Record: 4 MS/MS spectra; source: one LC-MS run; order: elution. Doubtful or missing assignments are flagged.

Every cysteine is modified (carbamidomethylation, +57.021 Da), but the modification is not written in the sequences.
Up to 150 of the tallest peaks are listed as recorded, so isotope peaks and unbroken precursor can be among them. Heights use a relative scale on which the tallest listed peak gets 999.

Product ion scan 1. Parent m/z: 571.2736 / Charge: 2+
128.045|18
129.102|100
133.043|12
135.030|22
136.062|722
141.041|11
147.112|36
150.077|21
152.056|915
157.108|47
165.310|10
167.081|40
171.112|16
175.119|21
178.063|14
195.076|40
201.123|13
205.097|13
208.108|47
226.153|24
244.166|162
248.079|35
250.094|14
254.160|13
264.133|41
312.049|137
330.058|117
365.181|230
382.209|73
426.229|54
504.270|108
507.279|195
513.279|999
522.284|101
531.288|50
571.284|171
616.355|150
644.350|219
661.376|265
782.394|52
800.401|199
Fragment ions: y1+ (147.112), y2+ (244.166), b2+ (254.160), b6+ (644.350), y1-H2O+ (129.102), y2-H2O+ (226.153), b8-H3PO4+ (800.401), a6+ (616.355), p-H3PO4++ (522.284)
First choice: RPFGSVSS[Phospho]PK
Chance of being right: 0.65
Close rivals: RPFGSVS[Phospho]SPK (prob. 0.15)
Same sequence; the site is what is uncertain.
Neutral mass: 1140.533 Da

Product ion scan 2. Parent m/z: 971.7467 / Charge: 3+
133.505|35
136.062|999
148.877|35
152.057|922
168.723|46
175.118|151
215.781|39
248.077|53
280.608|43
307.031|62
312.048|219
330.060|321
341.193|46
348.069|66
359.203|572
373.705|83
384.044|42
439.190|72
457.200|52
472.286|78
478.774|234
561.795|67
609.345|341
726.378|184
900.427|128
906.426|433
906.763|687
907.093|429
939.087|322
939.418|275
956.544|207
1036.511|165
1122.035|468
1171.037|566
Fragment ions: y1+ (175.118), y3+ (359.203), y4+ (472.286), y5+ (609.345), y6++ (373.705), y8+ (956.544), y8++ (478.774), y3-H2O+ (341.193), y13-H3PO4++ (726.378), b6-H2O+ (457.200)
First choice: SGSGSVGNGSSRYS[Phospho]PSQNS[Phospho]PIHHIPSR with an M+1 precursor
Chance of being right: 0.25
Close rivals: SGSGS[Phospho]VGNGSSRYSPSQNS[Phospho]PIHHIPSR with an M+1 precursor (prob. 0.10); SGS[Phospho]GSVGNGSSRYSPSQNS[Phospho]PIHHIPSR with an M+1 precursor (prob. 0.05); S[Phospho]GSGSVGNGSSRYSPSQNS[Phospho]PIHHIPSR with an M+1 precursor (prob. 0.05)
Same sequence; the site is what is uncertain.
Neutral mass: 2912.218 Da (M+1 peak)

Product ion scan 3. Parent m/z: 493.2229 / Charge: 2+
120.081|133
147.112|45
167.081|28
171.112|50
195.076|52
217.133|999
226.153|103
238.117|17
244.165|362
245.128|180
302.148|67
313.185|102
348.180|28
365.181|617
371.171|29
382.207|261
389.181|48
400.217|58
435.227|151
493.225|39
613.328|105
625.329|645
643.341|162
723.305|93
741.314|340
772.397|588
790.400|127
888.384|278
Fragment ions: y1+ (147.112), y2+ (244.165), y7+ (741.314), y8+ (888.384), b2+ (245.128), b3+ (302.148), b4+ (389.181), y2-H2O+ (226.153), y3-H3PO4+ (313.185), y4-H3PO4+ (400.217), y7-H3PO4+ (643.341), y7-H2O+ (723.305), y8-H3PO4+ (790.400), b4-H2O+ (371.171), a2+ (217.133), p++ (493.225), imm(F) (120.081)
First choice: PFGSVSS[Phospho]PK
Chance of being right: 0.95
Formula: C41H65N10O16P
Calculated mass: 984.4318 Da
Backbone bonds with an ion: 6 of 8
Organism: Homo sapiens
Neutral mass: 984.431 Da

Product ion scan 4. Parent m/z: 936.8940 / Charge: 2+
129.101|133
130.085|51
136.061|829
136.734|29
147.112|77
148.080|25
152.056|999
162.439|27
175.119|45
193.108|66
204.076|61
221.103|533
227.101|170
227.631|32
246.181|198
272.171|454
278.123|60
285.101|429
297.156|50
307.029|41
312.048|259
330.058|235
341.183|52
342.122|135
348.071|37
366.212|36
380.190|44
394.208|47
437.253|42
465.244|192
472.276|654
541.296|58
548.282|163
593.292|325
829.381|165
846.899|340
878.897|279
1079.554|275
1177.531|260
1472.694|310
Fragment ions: y1+ (147.112), y2+ (246.181), y4+ (472.276), b2+ (285.101), b3+ (342.122), y1-H2O+ (129.101), y1-NH3+ (130.085), y5-H3PO4+ (541.296), b2-CH4SO+ (221.103), b3-CH4SO+ (278.123)
First choice: M[Oxidation]HGGTGFAGIDSSS[Phospho]PEVK
Chance of being right: 0.75
Close rivals: M[Oxidation]HGGTGFAGIDS[Phospho]SSPEVK (prob. 0.05)
Same sequence; the site is what is uncertain.
Neutral mass: 1871.773 Da

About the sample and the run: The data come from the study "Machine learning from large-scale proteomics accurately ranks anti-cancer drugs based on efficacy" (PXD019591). The sample originates from Homo sapiens. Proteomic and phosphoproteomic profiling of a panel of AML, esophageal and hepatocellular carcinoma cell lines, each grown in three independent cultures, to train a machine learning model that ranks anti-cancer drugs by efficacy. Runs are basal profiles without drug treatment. Proteins were proteolysed with trypsin. For these measurements the instrument was Q Exactive Plus.